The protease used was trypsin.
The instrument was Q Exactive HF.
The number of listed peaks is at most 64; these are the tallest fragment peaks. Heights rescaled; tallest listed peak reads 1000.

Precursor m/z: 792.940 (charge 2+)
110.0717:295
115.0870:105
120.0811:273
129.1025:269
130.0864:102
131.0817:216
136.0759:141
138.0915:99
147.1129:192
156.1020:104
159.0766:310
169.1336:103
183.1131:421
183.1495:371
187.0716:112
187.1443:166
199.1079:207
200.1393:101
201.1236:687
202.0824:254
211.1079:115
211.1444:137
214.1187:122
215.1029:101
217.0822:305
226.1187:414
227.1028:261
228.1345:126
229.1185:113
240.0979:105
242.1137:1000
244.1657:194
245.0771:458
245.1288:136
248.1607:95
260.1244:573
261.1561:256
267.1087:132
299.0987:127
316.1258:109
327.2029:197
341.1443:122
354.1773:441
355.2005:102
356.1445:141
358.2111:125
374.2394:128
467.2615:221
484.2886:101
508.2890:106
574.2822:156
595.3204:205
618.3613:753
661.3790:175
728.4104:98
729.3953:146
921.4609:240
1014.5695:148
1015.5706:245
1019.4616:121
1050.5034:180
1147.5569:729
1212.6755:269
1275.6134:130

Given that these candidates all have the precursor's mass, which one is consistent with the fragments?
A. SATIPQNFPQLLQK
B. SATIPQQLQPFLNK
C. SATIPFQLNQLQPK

B

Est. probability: 0.99
Labelled peaks: 120.08 = imm. F; 129.10 = y1-H2O+; 130.09 = y1-NH3+; 131.08 = a2+; 147.11 = y1+; 159.08 = b2+; 242.11 = b3-H2O+; 260.12 = b3+; 261.16 = y2+; 354.18 = PQQ internal; 355.20 = b4-H2O+; 358.21 = PFL internal; 374.24 = y3+; 467.26 = IPQQ internal; 595.32 = PQQLQ internal; 618.36 = y5+; 729.40 = y6-NH3+; 1212.68 = y10+